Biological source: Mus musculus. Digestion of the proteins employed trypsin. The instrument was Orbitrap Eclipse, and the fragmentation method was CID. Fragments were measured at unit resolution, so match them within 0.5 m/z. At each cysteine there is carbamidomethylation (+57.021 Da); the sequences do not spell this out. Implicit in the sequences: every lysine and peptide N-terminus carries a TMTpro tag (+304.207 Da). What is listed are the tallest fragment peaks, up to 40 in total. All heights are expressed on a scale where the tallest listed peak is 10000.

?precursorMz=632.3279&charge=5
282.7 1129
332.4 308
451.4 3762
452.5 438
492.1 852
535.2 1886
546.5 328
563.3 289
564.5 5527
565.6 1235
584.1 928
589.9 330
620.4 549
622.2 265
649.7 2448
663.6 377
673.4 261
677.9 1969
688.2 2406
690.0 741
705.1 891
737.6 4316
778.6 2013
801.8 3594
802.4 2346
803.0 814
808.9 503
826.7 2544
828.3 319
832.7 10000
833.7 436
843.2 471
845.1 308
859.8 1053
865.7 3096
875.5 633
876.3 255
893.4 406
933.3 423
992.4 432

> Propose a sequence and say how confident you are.
SIVNNGHSFNVEFDDSQDNAVLK
Confidence: near certain, 99%

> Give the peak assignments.
451.4	y1
564.5	y2
282.7	y2++
663.6	y3
332.4	y3++
589.9	y8++
705.1	y10++
778.6	y11++
843.2	y12++
832.7	b5
688.2	b10++
737.6	b11++
801.8	b12++
875.5	b13++
933.3	b14++
452.5	y1 isotope
565.6	y2 isotope
833.7	b5 isotope

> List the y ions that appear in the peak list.
y1, y2, y3, y8, y10, y11 and y12.